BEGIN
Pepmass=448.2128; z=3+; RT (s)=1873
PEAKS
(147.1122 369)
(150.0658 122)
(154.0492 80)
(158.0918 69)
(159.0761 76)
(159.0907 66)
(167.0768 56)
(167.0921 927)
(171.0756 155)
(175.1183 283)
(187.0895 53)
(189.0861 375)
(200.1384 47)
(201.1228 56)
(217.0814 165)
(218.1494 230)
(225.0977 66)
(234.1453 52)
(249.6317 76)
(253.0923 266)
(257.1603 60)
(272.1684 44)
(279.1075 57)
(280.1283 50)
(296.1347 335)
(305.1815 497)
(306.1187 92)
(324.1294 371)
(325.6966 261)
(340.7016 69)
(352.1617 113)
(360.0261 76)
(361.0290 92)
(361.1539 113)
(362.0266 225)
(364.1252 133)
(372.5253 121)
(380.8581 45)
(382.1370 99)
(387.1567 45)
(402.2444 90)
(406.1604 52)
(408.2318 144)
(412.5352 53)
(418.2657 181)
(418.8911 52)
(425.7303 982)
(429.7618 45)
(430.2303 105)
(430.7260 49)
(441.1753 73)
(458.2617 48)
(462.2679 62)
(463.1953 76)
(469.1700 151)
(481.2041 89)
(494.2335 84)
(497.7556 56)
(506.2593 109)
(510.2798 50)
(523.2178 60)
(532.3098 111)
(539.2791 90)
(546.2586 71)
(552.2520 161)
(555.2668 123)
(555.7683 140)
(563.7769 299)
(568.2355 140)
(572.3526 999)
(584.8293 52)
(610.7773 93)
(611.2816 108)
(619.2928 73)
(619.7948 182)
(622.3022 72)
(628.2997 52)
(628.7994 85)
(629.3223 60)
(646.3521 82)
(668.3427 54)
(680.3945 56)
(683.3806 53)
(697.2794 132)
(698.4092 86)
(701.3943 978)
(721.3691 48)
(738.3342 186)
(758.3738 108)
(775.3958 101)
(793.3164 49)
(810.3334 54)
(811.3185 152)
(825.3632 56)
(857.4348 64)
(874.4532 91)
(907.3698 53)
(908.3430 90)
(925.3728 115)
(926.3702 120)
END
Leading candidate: SEDHVENNLSAK
ID confidence: near certain, 99%
Alternatives: n/a
Theoretical neutral mass: 1341.6161 Da | Precursor error: +0.4 ppm | Explained intensity: 34% | Backbone bonds with an ion: 11 of 11 | Neutral mass: 1341.617 Da | Stretches of unproven order: none
Matched peaks: 147.11 (y1) | 189.09 (a2) | 200.14 (y2-H2O) | 201.12 (y2-NH3) | 217.08 (b2) | 218.15 (y2) | 305.18 (y3) | 352.16 (int(DHV)) | 364.13 (int(EDH-H2O)) | 382.14 (int(EDH)) | 406.16 (b7²⁺) | 418.27 (y4) | 441.18 (a4) | 469.17 (b4) | 481.20 (int(EDHV)) | 497.76 (y9-NH3²⁺) | 506.26 (y9²⁺) | 532.31 (y5) | 555.27 (y10-NH3²⁺) | 555.77 (y10-NH3²⁺ iso1) | 563.78 (y10²⁺) | 568.24 (b5) | 619.29 (y11-H2O²⁺) | 619.79 (y11-NH3²⁺) | 628.30 (y11²⁺) | 629.32 (y6-NH3) | 646.35 (y6) | 697.28 (b6) | 758.37 (y7-NH3) | 775.40 (y7) | 793.32 (b7-H2O) | 811.32 (b7) | 857.43 (y8-NH3) | 874.45 (y8) | 908.34 (b8-NH3) | 925.37 (b8) | 926.37 (b8 iso1)

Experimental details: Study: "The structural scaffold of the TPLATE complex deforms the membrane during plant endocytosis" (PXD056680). The specimen is from Arabidopsis thaliana. Purified TPLATE complex crosslinked with DSSO in solution, reduced, alkylated, Trypsin/LysC digested; nanoLC on 50 cm μPAC C18 column, Orbitrap Fusion Lumos data-dependent acquisition with stepped HCD. The enzyme used for digestion was trypsin.